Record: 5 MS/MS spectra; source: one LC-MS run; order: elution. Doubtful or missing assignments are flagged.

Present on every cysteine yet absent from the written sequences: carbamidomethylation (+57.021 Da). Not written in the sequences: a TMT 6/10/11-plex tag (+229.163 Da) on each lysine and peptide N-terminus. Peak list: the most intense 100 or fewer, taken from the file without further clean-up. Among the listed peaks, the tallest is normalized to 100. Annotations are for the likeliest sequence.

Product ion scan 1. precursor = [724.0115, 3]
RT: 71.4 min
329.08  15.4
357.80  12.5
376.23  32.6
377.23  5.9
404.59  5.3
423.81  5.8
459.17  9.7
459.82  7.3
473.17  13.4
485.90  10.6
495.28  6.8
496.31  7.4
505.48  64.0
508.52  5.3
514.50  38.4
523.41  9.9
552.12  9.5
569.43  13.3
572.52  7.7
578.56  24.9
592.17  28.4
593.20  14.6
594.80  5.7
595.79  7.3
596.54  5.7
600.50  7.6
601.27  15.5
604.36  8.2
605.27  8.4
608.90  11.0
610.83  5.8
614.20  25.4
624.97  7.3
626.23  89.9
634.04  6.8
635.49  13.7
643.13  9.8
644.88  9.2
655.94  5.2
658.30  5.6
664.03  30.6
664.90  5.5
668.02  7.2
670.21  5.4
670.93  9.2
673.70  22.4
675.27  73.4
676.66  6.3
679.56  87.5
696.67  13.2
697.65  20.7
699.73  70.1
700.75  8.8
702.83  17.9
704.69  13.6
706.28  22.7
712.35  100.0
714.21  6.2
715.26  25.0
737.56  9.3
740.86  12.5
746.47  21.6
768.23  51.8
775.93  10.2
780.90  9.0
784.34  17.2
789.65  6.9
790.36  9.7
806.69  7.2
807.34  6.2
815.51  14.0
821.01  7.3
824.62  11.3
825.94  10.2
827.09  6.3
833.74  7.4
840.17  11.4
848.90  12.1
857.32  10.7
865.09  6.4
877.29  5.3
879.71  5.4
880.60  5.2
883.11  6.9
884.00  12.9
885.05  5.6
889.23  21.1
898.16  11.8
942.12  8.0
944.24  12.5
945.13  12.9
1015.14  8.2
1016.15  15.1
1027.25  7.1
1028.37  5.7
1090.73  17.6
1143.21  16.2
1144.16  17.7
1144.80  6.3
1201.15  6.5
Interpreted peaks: 376.23: y1+ +K; 505.48: y2+ +E; 592.17: y3+ +S; 679.56: y4+ +S; 485.90: y7++ +SGM[Oxidation]; 514.50: y8++ +G; 578.56: y9++ +Q; 614.20: y10++ +A; 815.51: b5+; 944.24: b6+ +E; 746.47: b12++; 898.16: b15++ +SSE; 523.41: b8-H3PO4++; 635.49: b10-H2O++; 664.03: b11-H2O++; 740.86: b13-H3PO4++; 780.90: b13-H2O++; 784.34: b14-H3PO4++; 848.90: b15-H3PO4++; 377.23: y1+ isotope; 593.20: y3+ isotope
Leading candidate: SLAS[Phospho]FEAQGSGM[Oxidation]SSEK, 0.60 or S[Phospho]LASFEAQGSGM[Oxidation]SSEK, 0.35
The doubt is over which residue is modified.

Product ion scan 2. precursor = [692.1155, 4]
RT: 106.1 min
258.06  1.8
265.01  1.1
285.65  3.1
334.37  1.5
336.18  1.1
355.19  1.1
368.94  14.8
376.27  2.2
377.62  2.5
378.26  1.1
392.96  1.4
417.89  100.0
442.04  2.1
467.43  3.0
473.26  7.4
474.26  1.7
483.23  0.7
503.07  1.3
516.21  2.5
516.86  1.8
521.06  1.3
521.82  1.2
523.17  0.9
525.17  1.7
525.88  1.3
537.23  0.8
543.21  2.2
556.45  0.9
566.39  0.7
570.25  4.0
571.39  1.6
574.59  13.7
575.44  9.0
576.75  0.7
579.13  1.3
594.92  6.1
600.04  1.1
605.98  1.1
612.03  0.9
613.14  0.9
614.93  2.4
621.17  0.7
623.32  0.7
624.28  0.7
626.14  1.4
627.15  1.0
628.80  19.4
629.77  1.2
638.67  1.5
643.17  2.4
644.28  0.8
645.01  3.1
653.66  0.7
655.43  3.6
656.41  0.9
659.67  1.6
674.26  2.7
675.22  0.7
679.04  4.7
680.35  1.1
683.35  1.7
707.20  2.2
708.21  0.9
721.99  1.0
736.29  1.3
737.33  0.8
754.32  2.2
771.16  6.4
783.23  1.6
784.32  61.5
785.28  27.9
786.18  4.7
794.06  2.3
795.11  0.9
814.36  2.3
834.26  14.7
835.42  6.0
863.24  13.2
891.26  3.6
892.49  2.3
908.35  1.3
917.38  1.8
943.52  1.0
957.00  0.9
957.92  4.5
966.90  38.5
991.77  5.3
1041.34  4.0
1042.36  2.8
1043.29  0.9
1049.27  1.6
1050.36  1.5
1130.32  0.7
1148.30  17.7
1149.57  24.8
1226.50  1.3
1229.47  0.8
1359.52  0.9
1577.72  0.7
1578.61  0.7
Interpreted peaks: 376.27: y1+ +K; 473.26: y2+ +P; 570.25: y3+ +P; 285.65: y3++; 834.26: y5+ +PS[Phospho]; 417.89: y5++; 467.43: y6++ +V; 594.92: y9++ +PSA; 679.04: y11++ +PA; 771.16: y13++ +PS; 784.32: b6+; 1041.34: b8+ +PC; 966.90: b18++; 368.94: y5-H3PO4++ or y4++; 863.24: y15++ or b7-H2O+; 474.26: y2+ isotope; 571.39: y3+ isotope; 785.28: b6+ isotope; 1042.36: b8+ isotope
Leading candidate: VSSAPIPCPSPSPAPSAVPS[Phospho]PPK, 0.99
Mods: phosphorylation on S20
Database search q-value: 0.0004

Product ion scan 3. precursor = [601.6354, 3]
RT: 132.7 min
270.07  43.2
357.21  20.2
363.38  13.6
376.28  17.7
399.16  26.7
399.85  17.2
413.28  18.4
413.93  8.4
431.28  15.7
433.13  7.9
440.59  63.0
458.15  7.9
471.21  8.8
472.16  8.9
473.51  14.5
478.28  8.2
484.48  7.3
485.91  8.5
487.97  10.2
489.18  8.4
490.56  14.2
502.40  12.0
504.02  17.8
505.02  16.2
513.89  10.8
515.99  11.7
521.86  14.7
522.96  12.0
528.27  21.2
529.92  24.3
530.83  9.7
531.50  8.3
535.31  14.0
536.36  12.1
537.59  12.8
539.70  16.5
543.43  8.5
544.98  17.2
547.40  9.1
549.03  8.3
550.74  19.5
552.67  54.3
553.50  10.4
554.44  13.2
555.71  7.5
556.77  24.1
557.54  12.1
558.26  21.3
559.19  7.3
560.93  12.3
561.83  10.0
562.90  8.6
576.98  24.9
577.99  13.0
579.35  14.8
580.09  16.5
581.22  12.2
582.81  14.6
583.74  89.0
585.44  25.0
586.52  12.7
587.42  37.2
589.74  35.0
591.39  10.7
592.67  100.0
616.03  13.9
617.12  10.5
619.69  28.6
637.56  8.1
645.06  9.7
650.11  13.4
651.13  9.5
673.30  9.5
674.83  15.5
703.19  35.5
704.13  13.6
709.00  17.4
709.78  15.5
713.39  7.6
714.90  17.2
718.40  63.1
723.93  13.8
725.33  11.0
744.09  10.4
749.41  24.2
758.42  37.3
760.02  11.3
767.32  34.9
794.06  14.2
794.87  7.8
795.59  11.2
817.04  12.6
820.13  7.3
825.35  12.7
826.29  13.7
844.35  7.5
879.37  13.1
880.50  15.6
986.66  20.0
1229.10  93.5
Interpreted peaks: 270.07: y3+ +PGP; 357.21: y4+ +S; 703.19: b4+; 986.66: b7+ +PSV; 723.93: b11++; 767.32: b12++ +S; 844.35: b14++ +PG; 535.31: y6-H2O+; 528.27: b8-H3PO4++; 718.40: b12-H3PO4++; 758.42: b12-H2O++; 795.59: b14-H3PO4++; 674.83: b11-H3PO4++ or b10++; 704.13: b4+ isotope
Leading candidate: SWLSPSVS[Phospho]PPVSPGP, 0.75 or SWLSPS[Phospho]VSPPVSPGP, 0.10
The doubt is over which residue is modified.

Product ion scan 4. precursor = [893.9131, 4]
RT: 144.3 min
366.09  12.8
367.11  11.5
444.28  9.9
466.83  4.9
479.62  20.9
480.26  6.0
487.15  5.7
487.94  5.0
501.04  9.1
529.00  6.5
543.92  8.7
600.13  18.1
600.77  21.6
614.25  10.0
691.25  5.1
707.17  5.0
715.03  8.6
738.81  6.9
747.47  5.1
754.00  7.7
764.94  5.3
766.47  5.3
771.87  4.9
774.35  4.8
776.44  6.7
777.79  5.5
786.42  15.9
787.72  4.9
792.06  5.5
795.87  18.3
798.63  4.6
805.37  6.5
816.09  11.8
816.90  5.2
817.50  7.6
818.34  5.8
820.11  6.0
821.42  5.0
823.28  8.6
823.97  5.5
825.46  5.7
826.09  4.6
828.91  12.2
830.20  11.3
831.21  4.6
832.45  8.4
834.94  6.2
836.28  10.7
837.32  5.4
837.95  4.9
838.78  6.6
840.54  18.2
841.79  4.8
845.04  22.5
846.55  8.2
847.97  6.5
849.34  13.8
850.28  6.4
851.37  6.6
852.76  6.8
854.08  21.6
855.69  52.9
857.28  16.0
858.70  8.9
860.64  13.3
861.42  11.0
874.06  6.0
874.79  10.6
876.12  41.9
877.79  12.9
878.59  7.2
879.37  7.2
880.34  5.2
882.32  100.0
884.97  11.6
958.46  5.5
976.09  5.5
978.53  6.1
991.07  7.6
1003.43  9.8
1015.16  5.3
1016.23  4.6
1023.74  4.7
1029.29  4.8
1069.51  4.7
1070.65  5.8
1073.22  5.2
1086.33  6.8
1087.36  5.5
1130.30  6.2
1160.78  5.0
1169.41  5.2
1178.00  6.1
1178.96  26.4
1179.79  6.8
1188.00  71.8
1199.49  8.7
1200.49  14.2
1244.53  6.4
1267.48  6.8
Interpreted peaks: 487.15: y5+; 1003.43: y9+; 715.03: y14++; 805.37: y15++ +T[Phospho]; 855.69: y16++ +T; 614.25: b4+; 958.46: b8+; 1200.49: y11-NH3+; 1199.49: b10+ or y11-H2O+
Leading candidate: TVAISDAAQLPQDYCTT[Phospho]PGGTLFSTT[Phospho]PGGTR, 0.40 or TVAISDAAQLPQDYCTT[Phospho]PGGTLFS[Phospho]TTPGGTR, 0.10 or TVAISDAAQLPQDYCTT[Phospho]PGGTLFST[Phospho]TPGGTR, 0.10 or TVAISDAAQLPQDYCT[Phospho]TPGGTLFSTT[Phospho]PGGTR, 0.05
The doubt is over which residue is modified.

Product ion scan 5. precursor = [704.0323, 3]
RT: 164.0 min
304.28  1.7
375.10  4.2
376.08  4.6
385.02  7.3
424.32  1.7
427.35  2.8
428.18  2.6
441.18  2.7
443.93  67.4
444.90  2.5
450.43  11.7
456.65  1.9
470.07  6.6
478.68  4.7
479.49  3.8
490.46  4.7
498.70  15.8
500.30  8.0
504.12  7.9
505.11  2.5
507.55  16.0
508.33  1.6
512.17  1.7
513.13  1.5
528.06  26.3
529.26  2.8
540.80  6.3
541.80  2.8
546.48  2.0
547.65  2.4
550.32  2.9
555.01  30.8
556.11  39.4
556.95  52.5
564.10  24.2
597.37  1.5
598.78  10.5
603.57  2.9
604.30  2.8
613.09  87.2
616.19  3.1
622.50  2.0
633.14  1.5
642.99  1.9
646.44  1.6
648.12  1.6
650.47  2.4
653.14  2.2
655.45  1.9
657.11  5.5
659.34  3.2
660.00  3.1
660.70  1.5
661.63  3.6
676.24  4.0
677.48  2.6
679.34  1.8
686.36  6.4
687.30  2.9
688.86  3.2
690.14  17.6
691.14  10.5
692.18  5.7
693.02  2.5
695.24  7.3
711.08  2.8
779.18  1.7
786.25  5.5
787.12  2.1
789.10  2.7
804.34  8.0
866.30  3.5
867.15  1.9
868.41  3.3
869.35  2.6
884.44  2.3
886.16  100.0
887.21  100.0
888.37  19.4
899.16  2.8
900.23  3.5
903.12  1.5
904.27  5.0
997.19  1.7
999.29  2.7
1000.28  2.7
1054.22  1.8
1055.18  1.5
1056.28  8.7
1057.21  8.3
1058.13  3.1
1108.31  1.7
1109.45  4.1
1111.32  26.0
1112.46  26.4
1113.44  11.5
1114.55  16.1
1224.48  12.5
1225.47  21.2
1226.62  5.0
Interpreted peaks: 375.10: y3+ +AER; 504.12: y4+ +E; 690.14: y5+ +W; 789.10: y6+ +V; 886.16: y7+ +P; 443.93: y7++; 999.29: y8+ +L; 500.30: y8++; 1056.28: y9+ +G; 556.95: y10++ +G; 528.06: b8++; 1111.32: b9+ +G; 556.11: b9++; 1224.48: b10+ +L; 613.09: b10++; 786.25: b6-H3PO4+; 478.68: b8-H3PO4++; 507.55: b9-H3PO4++; 564.10: b10-H3PO4++; 505.11: y4+ isotope; 787.12: b6-H3PO4+ isotope
Leading candidate: SLS[Phospho]VTSLGGLPVWEAER, 0.55 or S[Phospho]LSVTSLGGLPVWEAER, 0.30 or SLSVTS[Phospho]LGGLPVWEAER, 0.10 or SLSVT[Phospho]SLGGLPVWEAER, 0.05
The doubt is over which residue is modified.

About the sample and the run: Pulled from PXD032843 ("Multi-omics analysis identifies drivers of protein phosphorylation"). Derived from Mus musculus. Conditions of this sample: strain: Collaborative Cross strains (mixed in multiplex); material: liver; treatment: fasted 6 hours; extract: Fe-NTA phosphopeptide enrichment; multiplexed samples: male and female mice of 58 Collaborative Cross strains plus pooled reference. The peptides result from digestion with trypsin. Dissociation method: CID. Low-resolution MS/MS; allow 0.5 m/z on fragment masses.